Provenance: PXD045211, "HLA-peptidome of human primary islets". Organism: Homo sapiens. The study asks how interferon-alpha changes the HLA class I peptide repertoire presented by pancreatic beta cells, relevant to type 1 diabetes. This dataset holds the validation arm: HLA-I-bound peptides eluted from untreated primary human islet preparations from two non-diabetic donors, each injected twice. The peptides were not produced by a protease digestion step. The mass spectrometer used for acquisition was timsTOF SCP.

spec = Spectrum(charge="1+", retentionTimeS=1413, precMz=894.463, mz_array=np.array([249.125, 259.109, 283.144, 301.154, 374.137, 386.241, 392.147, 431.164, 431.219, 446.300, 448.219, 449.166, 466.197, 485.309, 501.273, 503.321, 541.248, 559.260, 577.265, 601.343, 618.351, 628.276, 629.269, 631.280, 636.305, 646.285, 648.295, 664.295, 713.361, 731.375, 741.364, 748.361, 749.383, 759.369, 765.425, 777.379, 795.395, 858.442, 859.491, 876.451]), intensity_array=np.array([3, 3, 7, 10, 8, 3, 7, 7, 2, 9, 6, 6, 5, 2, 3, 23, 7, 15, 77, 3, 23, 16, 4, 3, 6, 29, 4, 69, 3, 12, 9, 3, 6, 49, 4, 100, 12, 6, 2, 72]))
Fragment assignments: 446.300: y4 | 503.321: y5 +G | 618.351: y6 +D | 765.425: y7 +F | 392.147: b3 +EFD | 449.166: b4 +G | 577.265: b5 +K | 664.295: b6 +S | 777.379: b7 +L | 485.309: y5-H2O | 431.164: b4-H2O | 559.260: b5-H2O | 646.285: b6-H2O | 759.369: b7-H2O | 249.125: a2 | 636.305: a6 | 749.383: a7 | 876.451: p-H2O | 301.154: int DGK | 386.241: int GKSL | 448.219: int FDGK
Rank 1: EFDGKSLV
Posterior probability: 0.99
Other contenders: none
PTMs: none; Elemental formula: C40H63N9O14; Calculated monoisotopic mass: 893.4494 Da; Backbone bonds with an ion: 7 of 7; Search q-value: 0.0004; Order taken from the database: none